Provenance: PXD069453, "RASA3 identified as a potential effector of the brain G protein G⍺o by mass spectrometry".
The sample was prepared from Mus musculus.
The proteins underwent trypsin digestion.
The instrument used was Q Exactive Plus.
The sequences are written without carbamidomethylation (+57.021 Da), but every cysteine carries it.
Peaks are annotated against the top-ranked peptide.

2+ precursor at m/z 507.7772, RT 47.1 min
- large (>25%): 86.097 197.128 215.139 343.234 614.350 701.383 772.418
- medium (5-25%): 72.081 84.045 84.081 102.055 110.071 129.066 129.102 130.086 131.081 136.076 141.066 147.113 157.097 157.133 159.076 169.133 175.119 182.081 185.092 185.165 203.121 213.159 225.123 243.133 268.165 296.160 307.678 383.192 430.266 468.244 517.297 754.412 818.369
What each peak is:
  147.113 y1 +K
  343.234 y3 +PV
  430.266 y4 +S
  517.297 y5 +S
  614.350 y6 +P
  307.678 y6++
  701.383 y7 +S
  772.418 y8 +A
  243.133 b2 +EI
  129.102 y1-H2O
  130.086 y1-NH3
  754.412 y8-H2O
  225.123 b2-H2O
  296.160 b3-H2O
  383.192 b4-H2O
  102.055 a1
  215.139 a2
  131.081 int(AS-CO)
  141.066 int(AS-H2O)
  157.097 int(SP-CO)
  159.076 int(AS)
  169.133 int(PV-CO)
  185.092 int(SP)
  197.128 int(PV)
  468.244 int(PSSPV)
  72.081 Imm-V
  84.045 Imm-E-H2O
  84.081 Imm-K-NH3
  86.097 Imm-L/I
Candidates, best first:
1. EIASPSSPVK	0.99
Modifications: none
Elemental formula: C44H75N11O16
Share of listed intensity explained: 86%
Bond coverage: 7 of 9
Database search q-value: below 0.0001
From protein: Ankyrin-2 (Ank2, Q8C8R3)
Location: 2821-2830
Protein's organism: Mus musculus
Neutral mass: 1013.540 Da
Order taken from the database: E1-I2, P8-V9